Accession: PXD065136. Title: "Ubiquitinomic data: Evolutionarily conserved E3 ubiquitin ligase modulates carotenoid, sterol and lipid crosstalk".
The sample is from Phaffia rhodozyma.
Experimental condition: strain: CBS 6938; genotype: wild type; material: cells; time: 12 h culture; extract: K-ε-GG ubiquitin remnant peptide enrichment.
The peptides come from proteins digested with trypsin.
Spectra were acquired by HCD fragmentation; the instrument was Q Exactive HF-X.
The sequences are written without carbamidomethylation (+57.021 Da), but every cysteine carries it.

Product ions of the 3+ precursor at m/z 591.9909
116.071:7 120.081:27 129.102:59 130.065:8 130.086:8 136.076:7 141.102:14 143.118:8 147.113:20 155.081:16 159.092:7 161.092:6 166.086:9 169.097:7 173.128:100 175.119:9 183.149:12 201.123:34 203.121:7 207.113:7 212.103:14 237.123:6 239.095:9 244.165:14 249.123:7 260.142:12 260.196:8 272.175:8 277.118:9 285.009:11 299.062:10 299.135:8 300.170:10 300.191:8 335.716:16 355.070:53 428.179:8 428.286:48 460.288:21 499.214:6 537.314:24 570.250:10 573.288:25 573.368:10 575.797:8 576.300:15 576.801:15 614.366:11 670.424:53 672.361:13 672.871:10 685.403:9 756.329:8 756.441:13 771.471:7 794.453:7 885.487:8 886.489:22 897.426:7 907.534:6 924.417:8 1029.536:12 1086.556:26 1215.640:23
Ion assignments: 175.119 [y1], 460.288 [y4], 573.368 [y5], 670.424 [y6], 335.716 [y6^2], 771.471 [y7], 1215.640 [y11], 201.123 [b2], 300.191 [b3], 885.487 [y8-NH3], 173.128 [a2]
Sequence: TVVMKPSEMTPLTALR
Probability correct: 0.99
Modifications: none
Formula: C77H136N20O23S2
Calculated monoisotopic mass: 1772.9529 Da
Mass error: -1.1 ppm
Explained intensity: 29%
Cleavages seen: 8 of 15
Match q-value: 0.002
From protein: Aldehyde dehydrogenase (A0A0F7SJ37)
Residues: 189-204
Taxon: Phaffia rhodozyma
Measured neutral mass: 1772.951 Da